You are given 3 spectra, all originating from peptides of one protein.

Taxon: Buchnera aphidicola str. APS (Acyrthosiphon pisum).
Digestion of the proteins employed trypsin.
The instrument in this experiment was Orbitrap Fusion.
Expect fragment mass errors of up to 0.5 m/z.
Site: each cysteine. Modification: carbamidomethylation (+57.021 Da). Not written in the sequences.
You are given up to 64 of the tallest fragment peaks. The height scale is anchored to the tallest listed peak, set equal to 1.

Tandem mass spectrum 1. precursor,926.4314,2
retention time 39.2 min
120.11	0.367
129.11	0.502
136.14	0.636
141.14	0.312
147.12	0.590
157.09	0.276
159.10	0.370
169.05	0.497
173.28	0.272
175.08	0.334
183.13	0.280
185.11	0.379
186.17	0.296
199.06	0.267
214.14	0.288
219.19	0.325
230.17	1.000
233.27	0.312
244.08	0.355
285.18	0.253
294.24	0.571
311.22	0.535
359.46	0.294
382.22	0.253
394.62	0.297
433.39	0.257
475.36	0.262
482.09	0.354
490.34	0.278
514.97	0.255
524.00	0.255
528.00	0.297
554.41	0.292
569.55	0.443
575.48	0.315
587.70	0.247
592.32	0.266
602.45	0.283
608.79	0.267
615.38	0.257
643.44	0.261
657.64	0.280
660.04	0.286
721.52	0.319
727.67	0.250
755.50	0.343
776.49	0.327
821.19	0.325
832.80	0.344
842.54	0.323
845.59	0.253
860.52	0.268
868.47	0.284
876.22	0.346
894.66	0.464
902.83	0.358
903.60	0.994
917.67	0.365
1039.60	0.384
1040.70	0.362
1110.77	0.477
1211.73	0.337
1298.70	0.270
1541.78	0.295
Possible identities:
1) YM(ox)AGDSTAGNLSGGFIFK	99%
Annotated peaks:
120.11	imm. F
129.11	y1-H2O
147.12	y1
294.24	y2
311.22	b2
382.22	b3
554.41	y4
755.50	y7
868.47	y8
917.67	parent-H2O 2+
1039.60	y10
1110.77	y11
1211.73	y12
1298.70	y13
1541.78	y16 or b16-NH3

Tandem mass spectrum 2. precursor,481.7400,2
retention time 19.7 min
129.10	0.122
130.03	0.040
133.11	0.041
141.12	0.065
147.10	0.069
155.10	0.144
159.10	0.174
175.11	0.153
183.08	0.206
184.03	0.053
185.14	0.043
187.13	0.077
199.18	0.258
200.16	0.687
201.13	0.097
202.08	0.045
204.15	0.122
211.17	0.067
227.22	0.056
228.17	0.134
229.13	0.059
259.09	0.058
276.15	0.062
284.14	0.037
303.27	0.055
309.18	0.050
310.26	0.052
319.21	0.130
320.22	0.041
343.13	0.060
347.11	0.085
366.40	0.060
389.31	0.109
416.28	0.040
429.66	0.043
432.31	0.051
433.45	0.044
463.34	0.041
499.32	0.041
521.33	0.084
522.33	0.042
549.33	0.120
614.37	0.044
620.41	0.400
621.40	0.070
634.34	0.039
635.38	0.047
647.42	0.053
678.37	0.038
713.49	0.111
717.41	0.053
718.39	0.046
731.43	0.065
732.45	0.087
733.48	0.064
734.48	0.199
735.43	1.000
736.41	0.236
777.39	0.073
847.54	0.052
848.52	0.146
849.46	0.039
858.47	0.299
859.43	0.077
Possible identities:
1) NLDACITR	99%
Annotated peaks:
175.11	y1
200.16	a2
211.17	b2-NH3
228.17	b2
276.15	y2
343.13	b3
389.31	y3
549.33	y4
620.41	y5
621.40	y5 isotope
717.41	y6-H2O
735.43	y6
736.41	y6 isotope
848.52	y7
849.46	y7 isotope

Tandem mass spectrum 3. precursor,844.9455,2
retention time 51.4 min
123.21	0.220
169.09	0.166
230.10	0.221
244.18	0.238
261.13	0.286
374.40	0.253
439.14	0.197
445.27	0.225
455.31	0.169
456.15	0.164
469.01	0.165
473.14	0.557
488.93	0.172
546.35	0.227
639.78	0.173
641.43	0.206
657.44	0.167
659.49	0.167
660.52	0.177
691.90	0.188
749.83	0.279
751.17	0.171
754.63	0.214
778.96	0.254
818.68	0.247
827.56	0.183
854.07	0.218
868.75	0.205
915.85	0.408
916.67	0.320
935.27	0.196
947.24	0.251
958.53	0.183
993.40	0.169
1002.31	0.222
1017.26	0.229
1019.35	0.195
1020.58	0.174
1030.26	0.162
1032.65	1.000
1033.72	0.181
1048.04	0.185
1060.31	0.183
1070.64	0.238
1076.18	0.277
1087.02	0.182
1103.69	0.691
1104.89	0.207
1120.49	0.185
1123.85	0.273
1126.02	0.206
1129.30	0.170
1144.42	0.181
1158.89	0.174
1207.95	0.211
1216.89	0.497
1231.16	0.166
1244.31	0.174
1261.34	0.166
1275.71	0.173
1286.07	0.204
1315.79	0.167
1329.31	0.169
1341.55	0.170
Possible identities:
1) DNNEIAPYIITALGGK	99%
Annotated peaks:
230.10	b2
244.18	y3-NH3
261.13	y3
374.40	y4
445.27	y5
455.31	b4-H2O
473.14	b4
546.35	y6
641.43	y7-H2O
657.44	b6
659.49	y7
1032.65	y10
1033.72	y10 isotope
1103.69	y11
1104.89	y11 isotope
1216.89	y12
1315.79	b12

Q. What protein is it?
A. PTS system glucose-specific EIICB component (ptsG, P57437).

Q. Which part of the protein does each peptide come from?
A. YMAGDSTAGNLSGGFIFK (240-257), DNNEIAPYIITALGGK (397-412), NLDACITR (417-424).

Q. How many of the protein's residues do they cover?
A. Sequence coverage is 9% (42 of 477 residues).